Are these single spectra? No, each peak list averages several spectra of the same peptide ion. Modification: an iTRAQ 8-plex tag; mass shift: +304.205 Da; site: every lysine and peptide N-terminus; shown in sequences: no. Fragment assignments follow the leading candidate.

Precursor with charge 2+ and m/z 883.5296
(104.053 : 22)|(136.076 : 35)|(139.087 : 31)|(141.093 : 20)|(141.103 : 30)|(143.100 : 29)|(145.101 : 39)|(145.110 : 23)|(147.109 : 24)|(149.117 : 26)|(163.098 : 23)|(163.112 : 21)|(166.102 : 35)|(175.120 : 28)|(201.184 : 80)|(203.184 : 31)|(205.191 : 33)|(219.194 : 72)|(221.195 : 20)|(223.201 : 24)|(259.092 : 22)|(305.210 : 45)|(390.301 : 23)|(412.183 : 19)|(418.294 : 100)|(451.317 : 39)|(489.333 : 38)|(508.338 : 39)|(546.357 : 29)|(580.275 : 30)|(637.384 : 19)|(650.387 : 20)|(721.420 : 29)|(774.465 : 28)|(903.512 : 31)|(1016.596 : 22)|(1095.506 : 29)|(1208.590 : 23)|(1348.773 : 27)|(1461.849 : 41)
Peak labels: 418.294 (b1) | 305.210 (whole tag) | 451.317 (y1) | 508.338 (y2) | 489.333 (b2) | 903.512 (b6) | 546.357 (b3) | 774.465 (b5) | 1348.773 (y10) | 390.301 (a1) | 1016.596 (b7) | 637.384 (y3)
Ranking:
  IAGIDEILEGK	0.99
Mods: only the fixed ones; Bonds covered: 9 of 10; Source protein: Periplasmic oligopeptide-binding protein OppA (oppA, P23843); Stretches of unproven order: I4-D5

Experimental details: This one is from Escherichia coli. Frag. method: HCD.